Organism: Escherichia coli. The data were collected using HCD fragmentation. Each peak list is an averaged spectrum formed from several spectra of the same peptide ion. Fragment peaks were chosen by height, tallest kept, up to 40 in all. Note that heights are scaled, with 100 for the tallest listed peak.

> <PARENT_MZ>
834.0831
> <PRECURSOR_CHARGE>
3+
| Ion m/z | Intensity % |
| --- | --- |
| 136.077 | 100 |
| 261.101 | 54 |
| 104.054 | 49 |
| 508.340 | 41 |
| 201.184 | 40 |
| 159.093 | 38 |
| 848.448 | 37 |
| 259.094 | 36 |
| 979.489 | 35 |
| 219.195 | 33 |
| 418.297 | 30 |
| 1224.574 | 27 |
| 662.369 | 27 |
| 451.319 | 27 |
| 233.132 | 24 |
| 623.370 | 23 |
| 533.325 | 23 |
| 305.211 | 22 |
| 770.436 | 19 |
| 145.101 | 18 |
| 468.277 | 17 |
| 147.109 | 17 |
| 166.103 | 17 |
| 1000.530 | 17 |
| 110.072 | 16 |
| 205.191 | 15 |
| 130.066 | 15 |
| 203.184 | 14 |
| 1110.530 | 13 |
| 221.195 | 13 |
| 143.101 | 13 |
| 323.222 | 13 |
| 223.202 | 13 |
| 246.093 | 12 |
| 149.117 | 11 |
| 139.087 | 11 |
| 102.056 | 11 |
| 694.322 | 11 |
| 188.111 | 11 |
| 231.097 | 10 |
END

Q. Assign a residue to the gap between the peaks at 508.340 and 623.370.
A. The residue mass of aspartate (D) is 115.027, which matches the gap of 115.030.

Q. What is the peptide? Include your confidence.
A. [iTRAQ8plex]-IDEWMMNYLTEFDGK[iTRAQ8plex]
Est. probability: 0.99

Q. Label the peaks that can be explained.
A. 102.056 [immonium E] | 104.054 [immonium M] | 136.077 [immonium Y] | 159.093 [immonium W] | 231.097 [internal TE] | 246.093 [internal MN] | 305.211 [cleaved tag] | 418.297 [b1] | 451.319 [y1] | 508.340 [y2] | 533.325 [b2] | 623.370 [y3] | 662.369 [b3] | 770.436 [y4] | 848.448 [b4] | 979.489 [b5] | 1000.530 [y6] | 1110.530 [b6] | 1224.574 [b7]

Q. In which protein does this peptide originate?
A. Chaperone protein HtpG (htpG, P0A6Z3), residues 464 to 478.

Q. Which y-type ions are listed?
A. y1, y2, y3, y4 and y6.

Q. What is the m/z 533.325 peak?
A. m/z 533.325 is due to b2, that is, the first 2 residues (ID), charge 1+.